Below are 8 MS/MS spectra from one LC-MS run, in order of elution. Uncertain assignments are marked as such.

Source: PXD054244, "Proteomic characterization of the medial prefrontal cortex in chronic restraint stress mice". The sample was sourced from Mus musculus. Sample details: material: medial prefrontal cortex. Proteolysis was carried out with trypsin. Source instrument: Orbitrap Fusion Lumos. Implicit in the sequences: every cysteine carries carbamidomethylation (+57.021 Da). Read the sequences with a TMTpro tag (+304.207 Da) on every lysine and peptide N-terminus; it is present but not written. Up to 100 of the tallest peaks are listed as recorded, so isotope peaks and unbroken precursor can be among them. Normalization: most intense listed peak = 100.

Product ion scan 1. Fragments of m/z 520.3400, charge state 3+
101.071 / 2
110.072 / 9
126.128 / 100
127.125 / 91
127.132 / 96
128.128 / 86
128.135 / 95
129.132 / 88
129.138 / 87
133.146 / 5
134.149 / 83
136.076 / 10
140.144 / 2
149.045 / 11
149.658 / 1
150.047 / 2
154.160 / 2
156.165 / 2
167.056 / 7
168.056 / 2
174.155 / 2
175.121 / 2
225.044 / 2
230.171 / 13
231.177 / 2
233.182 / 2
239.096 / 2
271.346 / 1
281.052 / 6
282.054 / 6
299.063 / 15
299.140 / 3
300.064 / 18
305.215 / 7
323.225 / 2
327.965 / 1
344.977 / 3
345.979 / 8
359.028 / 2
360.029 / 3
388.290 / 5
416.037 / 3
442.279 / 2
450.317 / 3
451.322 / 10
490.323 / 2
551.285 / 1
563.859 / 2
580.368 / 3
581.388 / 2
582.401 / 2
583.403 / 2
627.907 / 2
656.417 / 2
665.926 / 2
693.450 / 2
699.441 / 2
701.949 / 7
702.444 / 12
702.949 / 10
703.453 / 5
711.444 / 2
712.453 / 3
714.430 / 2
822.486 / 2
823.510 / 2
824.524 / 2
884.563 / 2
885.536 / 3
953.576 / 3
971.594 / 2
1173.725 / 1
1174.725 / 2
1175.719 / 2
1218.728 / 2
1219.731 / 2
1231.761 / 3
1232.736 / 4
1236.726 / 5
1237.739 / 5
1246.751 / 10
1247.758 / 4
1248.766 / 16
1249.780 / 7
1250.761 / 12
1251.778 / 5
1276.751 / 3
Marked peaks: no assignments
Suggested sequence: no reliable match

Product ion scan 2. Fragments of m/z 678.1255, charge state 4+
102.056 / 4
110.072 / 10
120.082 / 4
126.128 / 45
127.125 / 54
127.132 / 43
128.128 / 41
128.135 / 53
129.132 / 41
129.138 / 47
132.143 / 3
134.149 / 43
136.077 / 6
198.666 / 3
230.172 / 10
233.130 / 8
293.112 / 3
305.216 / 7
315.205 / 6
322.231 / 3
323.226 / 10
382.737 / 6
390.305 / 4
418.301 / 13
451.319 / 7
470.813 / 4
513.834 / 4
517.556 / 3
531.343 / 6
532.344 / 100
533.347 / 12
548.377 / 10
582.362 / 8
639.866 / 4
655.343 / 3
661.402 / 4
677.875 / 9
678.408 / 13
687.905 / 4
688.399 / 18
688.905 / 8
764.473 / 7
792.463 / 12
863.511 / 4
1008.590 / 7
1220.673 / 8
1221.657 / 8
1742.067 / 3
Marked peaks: no assignments
Suggested sequence: unknown

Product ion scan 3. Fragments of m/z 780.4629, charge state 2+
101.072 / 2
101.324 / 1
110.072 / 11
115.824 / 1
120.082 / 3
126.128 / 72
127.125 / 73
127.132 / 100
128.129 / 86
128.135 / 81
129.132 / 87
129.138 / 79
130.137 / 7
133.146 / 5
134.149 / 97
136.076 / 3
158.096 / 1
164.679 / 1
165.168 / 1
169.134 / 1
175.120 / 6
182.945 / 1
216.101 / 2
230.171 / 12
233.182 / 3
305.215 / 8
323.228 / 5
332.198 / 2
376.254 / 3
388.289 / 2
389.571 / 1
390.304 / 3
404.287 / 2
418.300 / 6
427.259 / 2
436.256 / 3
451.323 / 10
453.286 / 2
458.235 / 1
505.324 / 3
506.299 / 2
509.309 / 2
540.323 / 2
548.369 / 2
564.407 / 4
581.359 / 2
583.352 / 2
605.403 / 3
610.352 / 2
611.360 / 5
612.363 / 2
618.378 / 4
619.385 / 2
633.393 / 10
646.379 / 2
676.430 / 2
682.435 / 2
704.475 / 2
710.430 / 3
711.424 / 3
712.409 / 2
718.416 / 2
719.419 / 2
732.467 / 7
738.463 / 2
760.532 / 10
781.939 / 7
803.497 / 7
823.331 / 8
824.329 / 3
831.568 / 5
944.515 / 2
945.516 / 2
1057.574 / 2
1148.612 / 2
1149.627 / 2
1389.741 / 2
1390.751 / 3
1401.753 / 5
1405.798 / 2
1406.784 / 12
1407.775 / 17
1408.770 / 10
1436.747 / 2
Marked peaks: no assignments
Suggested sequence: not identified

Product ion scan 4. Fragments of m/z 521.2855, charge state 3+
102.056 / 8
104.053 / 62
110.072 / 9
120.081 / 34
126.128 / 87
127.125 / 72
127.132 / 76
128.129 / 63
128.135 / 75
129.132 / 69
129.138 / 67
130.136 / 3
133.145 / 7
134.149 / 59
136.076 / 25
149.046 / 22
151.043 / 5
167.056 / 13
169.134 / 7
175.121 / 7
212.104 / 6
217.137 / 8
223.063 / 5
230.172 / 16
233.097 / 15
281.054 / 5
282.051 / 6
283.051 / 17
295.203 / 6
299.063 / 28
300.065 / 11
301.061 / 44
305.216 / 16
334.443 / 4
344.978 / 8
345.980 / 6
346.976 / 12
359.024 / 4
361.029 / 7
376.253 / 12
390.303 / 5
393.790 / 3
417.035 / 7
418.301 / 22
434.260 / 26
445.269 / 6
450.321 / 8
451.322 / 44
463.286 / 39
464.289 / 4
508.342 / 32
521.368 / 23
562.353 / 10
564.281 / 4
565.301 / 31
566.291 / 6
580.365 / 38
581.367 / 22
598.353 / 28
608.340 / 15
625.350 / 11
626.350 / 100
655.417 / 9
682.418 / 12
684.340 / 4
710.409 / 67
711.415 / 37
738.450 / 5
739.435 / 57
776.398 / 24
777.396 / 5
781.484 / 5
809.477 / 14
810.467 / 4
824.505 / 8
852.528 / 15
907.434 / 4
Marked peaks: 126.128 reporter ion; 127.132 reporter ion; 128.135 reporter ion; 127.125 reporter ion; 129.132 reporter ion; 129.138 reporter ion; 128.129 reporter ion; 104.053 M immonium; 134.149 reporter ion; 451.322 y1; 120.081 F immonium; 508.342 y2; 565.301 b2; 434.260 b1; 776.398 b4; 305.216 cleaved tag; 655.417 y3; 102.056 E immonium; 133.145 reporter ion; 777.396 b4 isotope; 907.434 b5; 130.136 reporter ion
Suggested sequence: EMPNMFGK
Confidence: fairly high
PTMs: only the fixed ones; Calculated mass: 1560.8290 Da; Precursor error: +3.7 ppm; Bond coverage: 6 of 7

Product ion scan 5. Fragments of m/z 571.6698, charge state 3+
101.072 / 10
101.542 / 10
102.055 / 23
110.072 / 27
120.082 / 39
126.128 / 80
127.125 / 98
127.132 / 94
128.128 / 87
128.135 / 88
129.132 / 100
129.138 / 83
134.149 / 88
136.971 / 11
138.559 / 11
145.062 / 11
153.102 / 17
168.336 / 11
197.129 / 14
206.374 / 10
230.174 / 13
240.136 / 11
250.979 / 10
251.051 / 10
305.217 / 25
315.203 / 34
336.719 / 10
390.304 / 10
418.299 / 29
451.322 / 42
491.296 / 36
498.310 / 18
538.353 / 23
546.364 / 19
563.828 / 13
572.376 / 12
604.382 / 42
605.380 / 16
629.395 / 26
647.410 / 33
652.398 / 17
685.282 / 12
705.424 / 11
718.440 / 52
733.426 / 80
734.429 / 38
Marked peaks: 129.132 reporter ion; 127.125 reporter ion; 127.132 reporter ion; 128.135 reporter ion; 134.149 reporter ion; 128.128 reporter ion; 129.138 reporter ion; 126.128 reporter ion; 733.426 b3; 451.322 y1; 604.382 b2; 734.429 b3 isotope; 491.296 b1; 305.217 cleaved tag; 102.055 E immonium; 538.353 y2; 652.398 y3; 605.380 b2 isotope; 705.424 a3
Suggested sequence: WLELSGANSK
Confidence: fairly high
PTMs: only the fixed ones; Calculated mass: 1711.9754 Da; Precursor error: +7.1 ppm; Bond coverage: 6 of 9

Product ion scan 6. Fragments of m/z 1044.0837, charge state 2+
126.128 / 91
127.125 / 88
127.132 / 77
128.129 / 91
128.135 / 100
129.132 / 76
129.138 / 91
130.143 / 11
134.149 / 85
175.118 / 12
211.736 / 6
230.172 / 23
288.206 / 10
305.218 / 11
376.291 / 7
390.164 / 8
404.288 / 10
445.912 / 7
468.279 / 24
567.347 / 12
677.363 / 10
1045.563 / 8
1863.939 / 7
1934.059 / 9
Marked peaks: no assignments
Suggested sequence: no reliable match

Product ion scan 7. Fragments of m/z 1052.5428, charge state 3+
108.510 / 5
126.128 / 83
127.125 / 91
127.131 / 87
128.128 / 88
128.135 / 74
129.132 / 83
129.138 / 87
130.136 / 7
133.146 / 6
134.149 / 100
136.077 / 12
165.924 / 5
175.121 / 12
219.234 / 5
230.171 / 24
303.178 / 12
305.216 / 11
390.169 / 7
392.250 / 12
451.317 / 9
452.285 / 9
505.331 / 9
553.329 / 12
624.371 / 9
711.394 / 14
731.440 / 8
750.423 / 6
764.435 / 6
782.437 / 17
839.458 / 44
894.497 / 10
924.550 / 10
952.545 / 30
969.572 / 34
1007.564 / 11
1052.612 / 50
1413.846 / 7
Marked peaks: no assignments
Suggested sequence: unassigned

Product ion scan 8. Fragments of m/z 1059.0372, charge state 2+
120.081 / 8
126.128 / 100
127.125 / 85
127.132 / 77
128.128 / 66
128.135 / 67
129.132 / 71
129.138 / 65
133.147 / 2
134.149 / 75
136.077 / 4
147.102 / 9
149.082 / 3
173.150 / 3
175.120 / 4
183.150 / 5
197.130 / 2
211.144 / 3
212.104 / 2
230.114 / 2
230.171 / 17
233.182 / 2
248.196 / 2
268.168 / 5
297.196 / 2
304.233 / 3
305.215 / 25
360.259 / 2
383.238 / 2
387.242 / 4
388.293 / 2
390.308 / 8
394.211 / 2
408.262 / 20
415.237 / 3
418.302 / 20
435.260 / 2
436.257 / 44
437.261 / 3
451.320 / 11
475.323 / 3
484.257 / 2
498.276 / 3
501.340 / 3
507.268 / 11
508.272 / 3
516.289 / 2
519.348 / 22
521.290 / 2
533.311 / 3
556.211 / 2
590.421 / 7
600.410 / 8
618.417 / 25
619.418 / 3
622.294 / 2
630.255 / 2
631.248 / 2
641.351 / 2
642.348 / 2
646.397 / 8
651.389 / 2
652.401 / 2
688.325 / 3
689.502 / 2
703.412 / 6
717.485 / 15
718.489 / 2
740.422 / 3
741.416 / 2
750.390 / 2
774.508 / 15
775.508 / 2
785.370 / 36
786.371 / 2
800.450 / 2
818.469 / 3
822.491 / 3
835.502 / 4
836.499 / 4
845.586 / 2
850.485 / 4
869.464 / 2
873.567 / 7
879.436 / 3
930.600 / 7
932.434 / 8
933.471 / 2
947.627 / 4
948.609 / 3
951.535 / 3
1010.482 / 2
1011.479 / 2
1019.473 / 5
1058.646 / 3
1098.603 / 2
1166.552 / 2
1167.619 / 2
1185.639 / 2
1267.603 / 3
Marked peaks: no assignments
Suggested sequence: not identified